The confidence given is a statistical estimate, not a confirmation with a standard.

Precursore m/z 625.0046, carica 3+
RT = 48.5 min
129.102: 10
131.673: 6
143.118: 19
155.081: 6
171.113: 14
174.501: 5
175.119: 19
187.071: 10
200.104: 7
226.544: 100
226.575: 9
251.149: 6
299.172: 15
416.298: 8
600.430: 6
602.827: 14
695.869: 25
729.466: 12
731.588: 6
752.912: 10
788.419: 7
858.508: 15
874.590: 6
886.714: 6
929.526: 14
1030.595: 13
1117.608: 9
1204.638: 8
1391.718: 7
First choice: VAQALGESSTAEEALLKR
Certainty: 0.99
Modified residues: none
Chemical formula: C79H137N23O29
Theoretical neutral mass: 1871.9953 Da
Intensity explained: 53%
Backbone bonds with an ion: 12 of 17
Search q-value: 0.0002
Precursor neutral mass: 1871.992 Da
Peak annotations: 175.119 y1; 416.298 y3; 600.430 y5; 729.466 y6; 858.508 y7; 929.526 y8; 1030.595 y9; 1117.608 y10; 1204.638 y11; 602.827 y11++; 695.869 y13++; 171.113 b2; 299.172 b3; 143.118 a2; 187.071 GE internal; 200.104 AQ internal

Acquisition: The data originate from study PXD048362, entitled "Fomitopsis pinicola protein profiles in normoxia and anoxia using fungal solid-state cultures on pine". The sample analysed here came from Fomitopsis pinicola. Digestion of the proteins employed trypsin. Tandem mass spectra were obtained on Orbitrap Exploris 480.